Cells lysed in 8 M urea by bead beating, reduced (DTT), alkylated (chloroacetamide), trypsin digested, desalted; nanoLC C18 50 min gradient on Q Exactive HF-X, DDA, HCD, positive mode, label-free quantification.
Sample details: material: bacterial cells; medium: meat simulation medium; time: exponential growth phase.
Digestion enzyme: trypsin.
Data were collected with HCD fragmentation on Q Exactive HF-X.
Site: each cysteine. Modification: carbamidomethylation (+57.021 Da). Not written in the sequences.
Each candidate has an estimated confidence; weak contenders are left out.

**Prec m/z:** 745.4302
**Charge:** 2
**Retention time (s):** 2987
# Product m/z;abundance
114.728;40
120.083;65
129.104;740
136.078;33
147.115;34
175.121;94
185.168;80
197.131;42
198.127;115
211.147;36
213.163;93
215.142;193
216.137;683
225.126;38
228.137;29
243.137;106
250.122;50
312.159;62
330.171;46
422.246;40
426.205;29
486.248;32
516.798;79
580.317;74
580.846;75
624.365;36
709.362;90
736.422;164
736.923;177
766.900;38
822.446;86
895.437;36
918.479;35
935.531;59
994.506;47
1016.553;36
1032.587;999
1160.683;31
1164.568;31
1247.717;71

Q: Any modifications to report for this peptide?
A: No reportable modification.

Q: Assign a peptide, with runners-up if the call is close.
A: ELSKPLIEYIER
Match confidence: very high

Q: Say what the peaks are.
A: 1032.587 -> y8; 216.137 -> internal-SK; 215.142 -> a2; 736.923 -> parent-18^2+i; 736.422 -> parent-18^2; 198.127 -> internal-SK-18; 243.137 -> b2; 175.121 -> y1; 709.362 -> y5; 822.446 -> y6; 516.798 -> y8^2; 580.846 -> y9^2; 580.317 -> y4; 1247.717 -> y10; 312.159 -> b3-18; 935.531 -> y7; 330.171 -> b3; 225.126 -> b2-18; 624.365 -> y10^2; 211.147 -> internal-PL; 136.078 -> immonium Y; 1160.683 -> y9